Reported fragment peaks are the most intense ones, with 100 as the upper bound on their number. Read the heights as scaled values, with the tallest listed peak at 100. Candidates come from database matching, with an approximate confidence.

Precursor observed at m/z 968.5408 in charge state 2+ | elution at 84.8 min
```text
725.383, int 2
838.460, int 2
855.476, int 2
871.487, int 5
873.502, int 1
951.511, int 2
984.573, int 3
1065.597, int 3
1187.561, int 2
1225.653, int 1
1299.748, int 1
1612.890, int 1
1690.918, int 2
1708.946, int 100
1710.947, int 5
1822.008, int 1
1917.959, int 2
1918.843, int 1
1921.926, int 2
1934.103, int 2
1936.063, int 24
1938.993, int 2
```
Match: NLPPQSTTLLPTTSLQPK (highly likely)
Modifications: none | Elemental formula: C86H146N22O28 | Calculated monoisotopic mass: 1935.0677 Da | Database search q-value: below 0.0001 | Protein match: Uncharacterized protein C6orf132 (C6orf132, Q5T0Z8) | Location: 617-634
Ions assigned:
* 1708.95 = y16
* 1936.06 = prec
* 871.49 = y8
* 984.57 = y9
* 1065.60 = b10
* 1690.92 = y16-18
* 1299.75 = y12

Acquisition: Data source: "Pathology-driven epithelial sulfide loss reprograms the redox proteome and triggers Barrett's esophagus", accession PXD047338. Origin (species): Homo sapiens. Recorded for this sample: material: esophageal biopsy. Peptides were generated by digestion with trypsin. What were the spectra measured on? timsTOF Pro 2.